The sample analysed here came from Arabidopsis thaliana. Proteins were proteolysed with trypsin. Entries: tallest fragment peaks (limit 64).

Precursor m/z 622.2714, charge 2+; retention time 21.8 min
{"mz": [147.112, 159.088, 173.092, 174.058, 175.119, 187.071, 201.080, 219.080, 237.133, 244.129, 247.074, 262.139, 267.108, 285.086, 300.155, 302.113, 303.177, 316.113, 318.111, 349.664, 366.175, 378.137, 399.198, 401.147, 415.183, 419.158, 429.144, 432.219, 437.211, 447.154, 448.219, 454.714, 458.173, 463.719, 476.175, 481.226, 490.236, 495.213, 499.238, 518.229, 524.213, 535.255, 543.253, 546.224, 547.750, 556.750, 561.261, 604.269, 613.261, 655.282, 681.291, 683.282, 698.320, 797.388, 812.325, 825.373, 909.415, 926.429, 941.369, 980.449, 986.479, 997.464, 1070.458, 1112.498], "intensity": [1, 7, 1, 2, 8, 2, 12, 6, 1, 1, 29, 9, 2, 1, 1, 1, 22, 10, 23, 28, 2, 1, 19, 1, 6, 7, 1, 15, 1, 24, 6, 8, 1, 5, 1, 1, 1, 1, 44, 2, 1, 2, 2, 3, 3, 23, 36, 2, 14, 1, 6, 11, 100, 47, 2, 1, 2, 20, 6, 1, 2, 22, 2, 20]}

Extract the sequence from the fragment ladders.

The precursor ion (m/z 622.2714, charge 2+) has a neutral mass of 1242.528 Da.

y ions: C-terminus first, starting mass water plus a proton (19.018):
y1 175.119: +156.101 = R
y2 303.177: +128.058 = Q
y3 432.219: +129.042 = E
y4 561.261: +129.042 = E
y5 698.320: +137.059 = H
y6 797.388: +99.068 = V
y7 926.429: +129.041 = E
y8 997.464: +71.035 = A
y9 1112.498: +115.034 = D
The whole peptide (MH+) lies 131.04 above the last y ion, matching M

b ions read from the N-terminal end; the starting point is a proton (1.007):
b2 247.074: +246.067 = maybe D + M; order not shown
b3 318.111: +71.037 = A
b4 447.154: +129.043 = E
b5 546.224: +99.070 = V
b6 683.282: +137.058 = H
b7 812.325: +129.043 = E
b8 941.369: +129.044 = E
From: last b ion; to: whole peptide (MH+ - H2O); difference: 284.16 = maybe Q + R; order not shown

Match: MDAEVHEEQR, calculated mass 1242.530 Da.

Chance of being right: 99%
Peak labels:
175.12 y1
187.07 DA internal
219.08 a2
237.13 VH internal
247.07 b2
267.11 HE internal
300.16 AEV internal
303.18 y2
316.11 DAE internal
318.11 b3
349.66 y5^2+
366.18 EVH internal
399.20 y6^2+
415.18 DAEV internal
419.16 a4
429.14 b4-H2O
432.22 y3
437.21 AEVH internal
447.15 b4
454.71 y7-H2O^2+
463.72 y7^2+
490.24 y8-H2O^2+
499.24 y8^2+
518.23 a5
543.25 y4-H2O
546.22 b5
547.75 y9-H2O^2+
556.75 y9^2+
561.26 y4
613.26 prec-H2O^2+
655.28 a6
681.29 y5-NH3
683.28 b6
698.32 y5
797.39 y6
812.33 b7
926.43 y7
941.37 b8
980.45 y8-NH3
997.46 y8
1112.50 y9